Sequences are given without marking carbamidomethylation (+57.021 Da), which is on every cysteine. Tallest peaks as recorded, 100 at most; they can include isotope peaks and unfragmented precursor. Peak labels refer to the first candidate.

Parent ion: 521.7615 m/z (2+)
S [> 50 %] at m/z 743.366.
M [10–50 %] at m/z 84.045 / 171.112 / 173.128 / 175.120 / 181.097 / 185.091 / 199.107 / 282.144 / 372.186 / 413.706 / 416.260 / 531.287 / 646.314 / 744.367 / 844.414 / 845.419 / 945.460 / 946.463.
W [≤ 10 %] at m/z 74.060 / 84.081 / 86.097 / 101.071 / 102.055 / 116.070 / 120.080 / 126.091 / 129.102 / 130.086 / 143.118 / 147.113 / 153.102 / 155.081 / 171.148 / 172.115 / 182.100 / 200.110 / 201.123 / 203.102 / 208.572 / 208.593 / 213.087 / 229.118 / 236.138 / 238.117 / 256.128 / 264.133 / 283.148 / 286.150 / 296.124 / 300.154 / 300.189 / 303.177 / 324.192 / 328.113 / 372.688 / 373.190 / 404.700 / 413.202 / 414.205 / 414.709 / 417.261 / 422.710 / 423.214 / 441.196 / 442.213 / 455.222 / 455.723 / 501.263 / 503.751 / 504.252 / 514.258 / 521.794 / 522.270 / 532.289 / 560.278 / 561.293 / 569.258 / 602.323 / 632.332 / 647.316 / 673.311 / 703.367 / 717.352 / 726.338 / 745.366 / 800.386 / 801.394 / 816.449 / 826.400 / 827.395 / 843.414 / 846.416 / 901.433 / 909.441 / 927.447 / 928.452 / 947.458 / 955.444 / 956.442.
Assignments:
m/z 175.120: y1
m/z 303.177: y2
m/z 416.260: y3
m/z 531.287: y4
m/z 646.314: y5
m/z 743.366: y6
m/z 372.186: y6++
m/z 844.414: y7
m/z 422.710: y7++
m/z 945.460: y8
m/z 199.107: b2
m/z 300.154: b3
m/z 286.150: y2-NH3
m/z 514.258: y4-NH3
m/z 726.338: y6-NH3
m/z 826.400: y7-H2O
m/z 413.706: y7-H2O++
m/z 927.447: y8-H2O
m/z 181.097: b2-H2O
m/z 282.144: b3-H2O
m/z 171.112: a2
m/z 185.091: int PD-CO
m/z 203.102: int TT
m/z 213.087: int PD
m/z 229.118: int DI
m/z 328.113: int PDD
m/z 441.196: int PDDI
m/z 569.258: int PDDIQ
m/z 74.060: T immonium
m/z 84.045: Q-NH3 immonium
m/z 86.097: L/I immonium
m/z 101.071: Q immonium
m/z 172.115: a2 M+1
m/z 182.100: b2-H2O M+1
m/z 200.110: b2 M+1
m/z 283.148: b3-H2O M+1
m/z 372.688: y6++ M+1
m/z 373.190: y6++ M+2
m/z 414.205: y7-H2O++ M+1
m/z 414.709: y7-H2O++ M+2
m/z 417.261: y3 M+1
m/z 532.289: y4 M+1
m/z 647.316: y5 M+1
m/z 744.367: y6 M+1
m/z 745.366: y6 M+2
m/z 845.419: y7 M+1
m/z 846.416: y7 M+2
m/z 928.452: y8-H2O M+1
m/z 946.463: y8 M+1
m/z 947.458: y8 M+2
Ranking:
#1 PTTPDDIQR, 99%
Elemental formula: C43H71N13O17
Precursor mass error: -0.6 ppm
Cleavages seen: 8 of 8
Further peaks fit a co-eluting peptide: TVVAGDPAEGK, charge 2, m/z 522.27; its peaks: y1 147.113, b2 201.123, b3 300.189, y5 501.263, y7 673.311, y9 843.414

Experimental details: Material from Amycolatopsis mediterranei S699 was analysed. Experimental condition: material: cells. Proteolysis was carried out with trypsin. Instrument | Q Exactive.